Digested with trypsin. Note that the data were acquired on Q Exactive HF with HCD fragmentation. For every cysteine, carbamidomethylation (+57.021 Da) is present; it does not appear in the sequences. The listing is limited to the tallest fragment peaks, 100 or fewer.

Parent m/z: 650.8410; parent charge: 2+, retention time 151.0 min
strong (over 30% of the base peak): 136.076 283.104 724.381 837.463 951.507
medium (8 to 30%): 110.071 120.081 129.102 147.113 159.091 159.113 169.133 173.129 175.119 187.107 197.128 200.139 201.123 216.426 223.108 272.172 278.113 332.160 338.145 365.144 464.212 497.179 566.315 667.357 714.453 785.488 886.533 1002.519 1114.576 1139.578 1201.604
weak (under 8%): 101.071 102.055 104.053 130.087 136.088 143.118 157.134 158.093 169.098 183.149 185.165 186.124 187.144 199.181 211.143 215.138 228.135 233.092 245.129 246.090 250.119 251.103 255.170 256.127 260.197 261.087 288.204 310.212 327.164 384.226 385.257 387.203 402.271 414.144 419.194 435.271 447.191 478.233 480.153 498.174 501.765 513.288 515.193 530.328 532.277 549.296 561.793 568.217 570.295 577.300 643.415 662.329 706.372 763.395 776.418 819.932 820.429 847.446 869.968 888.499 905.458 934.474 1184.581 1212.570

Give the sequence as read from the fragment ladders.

Taking the precursor at m/z 650.8410 with its charge of 2+, we get a neutral mass of 1299.667 Da.

y ions, from the C-terminus, starting at water plus a proton (19.018):
y1 175.119: +156.101 = R
y2 288.204: +113.085 = L/I
y3 435.271: +147.067 = F
y4 566.315: +131.044 = M
y5 667.357: +101.042 = T
y6 724.381: +57.024 = G
y7 837.463: +113.082 = L/I
y8 951.507: +114.044 = N
y9 1114.576: +163.069 = Y
y10 1201.604: +87.028 = S
From the last y ion up to MH+: 99.07 = V

b ions, from the N-terminus, starting at a proton (1.007):
b2 187.107: +186.100 = perhaps S + V (order unknown)
b4 464.212: +277.105 = perhaps N + Y (order unknown)
b5 577.300: +113.088 = L/I

The peptide assignment is VSYNIGTMFLR, for which the calculated mass is 1299.665 Da. Caveat: nothing in these steps tells L from I.

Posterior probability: 0.99
Fragment matches: 175.119 -> y1 +R; 288.204 -> y2 +L; 435.271 -> y3 +F; 566.315 -> y4 +M; 667.357 -> y5 +T; 724.381 -> y6 +G; 837.463 -> y7 +I; 951.507 -> y8 +N; 1114.576 -> y9 +Y; 1201.604 -> y10 +S; 187.107 -> b2 +VS; 464.212 -> b4 +YN; 577.300 -> b5 +I; 158.093 -> y1-NH3; 706.372 -> y6-H2O; 820.429 -> y7-NH3; 934.474 -> y8-NH3; 1184.581 -> y10-NH3; 169.098 -> b2-H2O; 332.160 -> b3-H2O; 447.191 -> b4-NH3; 159.113 -> a2; 200.139 -> int. NI-CO; 223.108 -> int. SY-CO; 228.135 -> int. NI; 233.092 -> int. SY-H2O; 250.119 -> int. YN-CO; 251.103 -> int. SY; 278.113 -> int. YN; 365.144 -> int. SYN; 478.233 -> int. SYNI; 104.053 -> imm. M; 120.081 -> imm. F; 136.076 -> imm. Y